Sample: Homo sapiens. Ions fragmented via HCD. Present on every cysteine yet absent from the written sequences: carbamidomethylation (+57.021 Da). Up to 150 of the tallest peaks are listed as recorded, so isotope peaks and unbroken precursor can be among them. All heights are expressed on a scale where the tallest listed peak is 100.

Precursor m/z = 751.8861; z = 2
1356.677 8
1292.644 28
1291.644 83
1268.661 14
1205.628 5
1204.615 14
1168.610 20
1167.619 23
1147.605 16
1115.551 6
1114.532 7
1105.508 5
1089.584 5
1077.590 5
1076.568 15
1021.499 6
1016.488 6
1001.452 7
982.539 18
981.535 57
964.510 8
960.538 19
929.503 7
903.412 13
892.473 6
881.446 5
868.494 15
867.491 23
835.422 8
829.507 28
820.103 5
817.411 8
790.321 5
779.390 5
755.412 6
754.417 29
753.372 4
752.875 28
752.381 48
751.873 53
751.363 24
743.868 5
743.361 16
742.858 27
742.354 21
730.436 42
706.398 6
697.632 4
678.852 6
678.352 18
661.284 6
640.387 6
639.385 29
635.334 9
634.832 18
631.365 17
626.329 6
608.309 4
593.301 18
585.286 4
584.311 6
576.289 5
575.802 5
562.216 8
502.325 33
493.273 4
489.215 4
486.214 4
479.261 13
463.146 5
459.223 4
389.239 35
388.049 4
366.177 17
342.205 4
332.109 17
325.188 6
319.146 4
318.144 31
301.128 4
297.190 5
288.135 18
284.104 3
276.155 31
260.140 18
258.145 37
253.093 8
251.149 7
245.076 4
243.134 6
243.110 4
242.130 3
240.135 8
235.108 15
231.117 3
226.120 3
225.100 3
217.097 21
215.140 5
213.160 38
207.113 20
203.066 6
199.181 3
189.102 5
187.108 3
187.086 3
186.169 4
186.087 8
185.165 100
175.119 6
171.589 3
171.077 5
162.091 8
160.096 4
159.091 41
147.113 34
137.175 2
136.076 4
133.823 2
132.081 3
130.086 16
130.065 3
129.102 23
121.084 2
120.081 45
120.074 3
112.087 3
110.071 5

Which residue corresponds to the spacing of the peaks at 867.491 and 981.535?
The gap comes to 114.044. The residue that fits is asparagine (N), residue mass 114.043.

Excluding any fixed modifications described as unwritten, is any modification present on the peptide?
The answer is no.

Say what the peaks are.
147.113 = y1, 276.155 = y2, 389.239 = y3, 502.325 = y4, 639.385 = y5, 754.417 = y6, 867.491 = y7, 981.535 = y8, 1167.619 = y9, 584.311 = y9^2+, 1268.661 = y10, 634.832 = y10^2+, 678.352 = y11^2+, 235.108 = b2, 1001.452 = b8, 1114.532 = b9, 129.102 = y1-H2O, 130.086 = y1-NH3, 258.145 = y2-H2O, 964.510 = y8-NH3, 575.802 = y9-NH3^2+, 626.329 = y10-NH3^2+, 217.097 = b2-H2O, 318.144 = b3-H2O, 207.113 = a2, 215.140 = int(IE-CO), 225.100 = int(DH-CO), 243.134 = int(IE), 251.149 = int(HI), 253.093 = int(DH), 260.140 = int(TW-CO), 288.135 = int(TW), 301.128 = int(WN), 366.177 = int(LDH), 479.261 = int(LDHI), 110.071 = immonium H, 120.081 = immonium F, 159.091 = immonium W, 121.084 = immonium F isotope, 160.096 = immonium W isotope, 319.146 = b3-H2O isotope, 635.334 = y10^2+ isotope, 640.387 = y5 isotope, 678.852 = y11^2+ isotope, 868.494 = y7 isotope, 982.539 = y8 isotope

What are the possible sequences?
FSTWNLDHIIEK, 0.99

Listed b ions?
b2, b8 and b9.

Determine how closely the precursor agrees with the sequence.
The calculated m/z is 751.8855, so the error is +0.7 ppm.

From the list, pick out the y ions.
y1, y2, y3, y4, y5, y6, y7, y8, y9, y10 and y11.